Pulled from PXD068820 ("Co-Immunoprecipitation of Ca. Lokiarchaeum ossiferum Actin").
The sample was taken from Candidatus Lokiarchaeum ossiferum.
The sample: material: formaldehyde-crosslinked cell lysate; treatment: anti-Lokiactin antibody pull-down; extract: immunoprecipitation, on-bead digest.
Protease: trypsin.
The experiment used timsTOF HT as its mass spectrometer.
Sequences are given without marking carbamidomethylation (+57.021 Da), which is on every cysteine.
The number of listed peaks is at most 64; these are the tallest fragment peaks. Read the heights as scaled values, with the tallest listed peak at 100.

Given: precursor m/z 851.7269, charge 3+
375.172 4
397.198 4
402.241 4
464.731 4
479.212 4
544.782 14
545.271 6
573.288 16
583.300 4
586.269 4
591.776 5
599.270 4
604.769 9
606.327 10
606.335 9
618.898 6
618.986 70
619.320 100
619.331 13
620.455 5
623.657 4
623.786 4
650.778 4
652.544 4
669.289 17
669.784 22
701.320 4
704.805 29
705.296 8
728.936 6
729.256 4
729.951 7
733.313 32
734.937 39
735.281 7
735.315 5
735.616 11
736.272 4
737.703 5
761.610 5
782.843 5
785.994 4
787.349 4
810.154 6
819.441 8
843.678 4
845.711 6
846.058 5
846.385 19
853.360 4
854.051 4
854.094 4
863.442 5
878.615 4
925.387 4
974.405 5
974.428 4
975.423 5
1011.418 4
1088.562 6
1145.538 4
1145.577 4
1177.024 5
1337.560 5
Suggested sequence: SIEMHHE[Methyl]AMQEAGPGDNVGFNIR
Estimated probability: 20%
Alternative assignments: SIE[Methyl]MHHEAMQEAGPGDNVGFNIR [15%]; none of these [65%]
The doubt is over which residue is modified.
Observed mass: 2552.159 Da
Fragment annotation for the leading candidate: 402.241: y_3, 606.335: y_5, 819.441: y_7, 1088.562: y_10, 544.782: y_10^2+, 1145.577: y_11, 573.288: y_11^2+, 1177.024: y_21^2+, 735.315: b_6, 604.769: b_10^2+, 1337.560: b_11, 669.289: b_11^2+, 704.805: b_12^2+, 733.313: b_13^2+, 974.428: b_18^2+, 845.711: p-H2O^3+, 846.058: p-NH3^3+, 669.784: b_11^2+ isotope